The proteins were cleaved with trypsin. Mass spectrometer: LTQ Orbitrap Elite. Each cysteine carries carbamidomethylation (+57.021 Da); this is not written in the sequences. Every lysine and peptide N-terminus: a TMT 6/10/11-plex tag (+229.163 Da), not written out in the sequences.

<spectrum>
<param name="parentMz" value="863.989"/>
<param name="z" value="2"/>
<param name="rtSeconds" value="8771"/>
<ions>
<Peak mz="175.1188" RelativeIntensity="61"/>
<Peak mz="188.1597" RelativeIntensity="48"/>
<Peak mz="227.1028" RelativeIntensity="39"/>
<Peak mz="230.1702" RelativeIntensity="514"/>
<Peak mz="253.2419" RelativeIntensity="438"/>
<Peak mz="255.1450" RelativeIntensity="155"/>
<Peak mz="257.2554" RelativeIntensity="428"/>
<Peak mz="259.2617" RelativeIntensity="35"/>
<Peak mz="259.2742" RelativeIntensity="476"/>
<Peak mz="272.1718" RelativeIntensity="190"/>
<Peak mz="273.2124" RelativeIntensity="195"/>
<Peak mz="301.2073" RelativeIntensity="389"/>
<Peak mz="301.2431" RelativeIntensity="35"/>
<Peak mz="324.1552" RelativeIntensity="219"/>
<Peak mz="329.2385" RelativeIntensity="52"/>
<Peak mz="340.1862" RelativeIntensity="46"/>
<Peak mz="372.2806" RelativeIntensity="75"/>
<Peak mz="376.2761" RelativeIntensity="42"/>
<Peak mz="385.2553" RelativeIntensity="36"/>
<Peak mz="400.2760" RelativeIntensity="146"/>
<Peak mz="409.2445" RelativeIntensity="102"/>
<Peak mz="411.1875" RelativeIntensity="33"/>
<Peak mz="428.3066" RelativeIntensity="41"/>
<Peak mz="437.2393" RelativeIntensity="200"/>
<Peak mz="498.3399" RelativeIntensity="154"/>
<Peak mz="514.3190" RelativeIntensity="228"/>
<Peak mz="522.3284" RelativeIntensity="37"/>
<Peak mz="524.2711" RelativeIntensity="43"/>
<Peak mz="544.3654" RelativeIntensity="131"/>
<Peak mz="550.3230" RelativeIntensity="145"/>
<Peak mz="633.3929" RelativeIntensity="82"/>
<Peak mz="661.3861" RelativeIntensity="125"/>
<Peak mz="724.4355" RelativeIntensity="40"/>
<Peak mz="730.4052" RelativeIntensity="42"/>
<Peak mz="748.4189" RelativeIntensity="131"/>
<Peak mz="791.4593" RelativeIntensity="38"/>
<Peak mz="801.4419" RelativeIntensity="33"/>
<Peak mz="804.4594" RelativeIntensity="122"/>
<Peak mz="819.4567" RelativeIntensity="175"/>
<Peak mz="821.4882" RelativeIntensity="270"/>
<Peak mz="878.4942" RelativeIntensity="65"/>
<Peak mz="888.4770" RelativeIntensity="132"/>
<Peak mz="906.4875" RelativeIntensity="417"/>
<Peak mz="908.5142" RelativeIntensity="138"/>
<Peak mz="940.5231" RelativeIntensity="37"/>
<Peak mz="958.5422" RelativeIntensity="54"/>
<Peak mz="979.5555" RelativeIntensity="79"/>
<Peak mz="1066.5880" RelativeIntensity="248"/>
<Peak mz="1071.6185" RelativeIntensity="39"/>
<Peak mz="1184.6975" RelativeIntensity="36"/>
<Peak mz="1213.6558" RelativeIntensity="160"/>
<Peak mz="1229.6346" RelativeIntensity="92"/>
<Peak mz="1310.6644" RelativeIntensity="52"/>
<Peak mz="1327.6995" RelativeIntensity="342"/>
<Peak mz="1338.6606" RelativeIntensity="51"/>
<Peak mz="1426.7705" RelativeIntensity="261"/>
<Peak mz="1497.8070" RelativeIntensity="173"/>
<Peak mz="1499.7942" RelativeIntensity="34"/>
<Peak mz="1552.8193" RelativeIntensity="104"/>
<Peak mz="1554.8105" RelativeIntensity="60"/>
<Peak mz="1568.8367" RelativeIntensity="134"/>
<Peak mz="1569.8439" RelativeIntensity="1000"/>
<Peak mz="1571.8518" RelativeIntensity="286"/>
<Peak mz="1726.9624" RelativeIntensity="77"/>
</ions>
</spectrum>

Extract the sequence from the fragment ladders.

The precursor at m/z 863.989, charge 2+, has a neutral mass of 1725.963 Da.

Reading from the C-terminal end, the y series starts at water plus a proton (19.018):
y1 175.1188: +156.1010 = R
y2 272.1718: +97.0530 = P
y3 385.2553: +113.0835 = L/I
y4 498.3399: +113.0846 = L/I
y6 724.4355: +226.0956 = a gap consistent with E + P
y7 821.4882: +97.0527 = P
y8 908.5142: +87.0260 = S
y9 979.5555: +71.0413 = A
y10 1066.5880: +87.0325 = S
y11 1213.6558: +147.0678 = F
y12 1327.6995: +114.0437 = N
y13 1426.7705: +99.0710 = V
Final y -> MH+: 300.20 = A with the terminal +229.16

b ions in order from the N-terminus, measured from a proton (1.007):
b1 301.2073: +300.2000 = A with the terminal +229.16
b2 400.2760: +99.0687 = V
b3 514.3190: +114.0430 = N
b4 661.3861: +147.0671 = F
b5 748.4189: +87.0328 = S
b6 819.4567: +71.0378 = A
b7 906.4875: +87.0308 = S
b? 1229.6346: +323.1471 = a gap consistent with H + W

That gives AVNFSASP<gap 226.0956>LLPR; these steps do not settle the rest. L stands for leucine or isoleucine, which have the same mass.

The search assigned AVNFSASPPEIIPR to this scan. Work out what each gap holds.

Gap 226.0956 -> PE (226.095)
Total: 1725.962 Da calculated, 1725.963 Da from the precursor.

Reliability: confident
Fragment matches:
* 175.1188 = y1
* 227.1028 = int. PE
* 230.1702 = tag ion
* 255.1450 = y2-NH3
* 272.1718 = y2
* 273.2124 = a1
* 301.2073 = b1
* 324.1552 = int. PPE
* 340.1862 = int. PEI
* 372.2806 = a2
* 385.2553 = y3
* 400.2760 = b2
* 411.1875 = int. SPPE
* 437.2393 = int. PPEI
* 498.3399 = y4
* 514.3190 = b3
* 550.3230 = int. PPEII
* 633.3929 = a4
* 661.3861 = b4
* 724.4355 = y6
* 730.4052 = b5-H2O
* 748.4189 = b5
* 791.4593 = a6
* 801.4419 = b6-H2O
* 804.4594 = y7-NH3
* 819.4567 = b6
* 821.4882 = y7
* 878.4942 = a7
* 888.4770 = b7-H2O
* 906.4875 = b7
* 908.5142 = y8
* 979.5555 = y9
* 1066.5880 = y10
* 1213.6558 = y11
* 1229.6346 = b10
* 1310.6644 = y12-NH3
* 1327.6995 = y12
* 1426.7705 = y13
* 1726.9624 = precursor